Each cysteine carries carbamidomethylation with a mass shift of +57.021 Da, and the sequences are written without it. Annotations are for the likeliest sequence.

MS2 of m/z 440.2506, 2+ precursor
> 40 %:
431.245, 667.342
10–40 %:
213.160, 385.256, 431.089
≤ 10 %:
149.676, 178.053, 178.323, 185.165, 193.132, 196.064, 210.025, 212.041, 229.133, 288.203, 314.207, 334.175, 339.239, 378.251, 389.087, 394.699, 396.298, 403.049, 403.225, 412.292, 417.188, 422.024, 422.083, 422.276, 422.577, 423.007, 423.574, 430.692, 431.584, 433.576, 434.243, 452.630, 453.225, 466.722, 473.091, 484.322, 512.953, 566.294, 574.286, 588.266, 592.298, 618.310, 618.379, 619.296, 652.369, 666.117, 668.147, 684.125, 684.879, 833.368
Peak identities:
m/z 288.203: y2 +LR
m/z 566.294: y4 +YD
m/z 667.342: y5 +T
m/z 334.175: y5(2+)
m/z 213.160: b2 +VL
m/z 314.207: b3 +T
m/z 592.298: b5 +YD
m/z 574.286: b5-H2O
m/z 185.165: a2
m/z 431.245: precursor-H2O(2+)
Best match: VLTYDLR - 45%; or VITYDLR - 45%

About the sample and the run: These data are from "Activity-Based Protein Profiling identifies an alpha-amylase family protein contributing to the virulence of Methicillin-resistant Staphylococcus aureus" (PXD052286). The sample material stems from Staphylococcus aureus. Recorded for this sample: strain: USA300 JE2; material: cells; medium: tryptic soy agar with 100 mM MgCl2; time: 24 h growth; extract: streptavidin enrichment of probe-labelled proteins. Cleavage enzyme: trypsin. Instrument: LTQ Orbitrap, CID.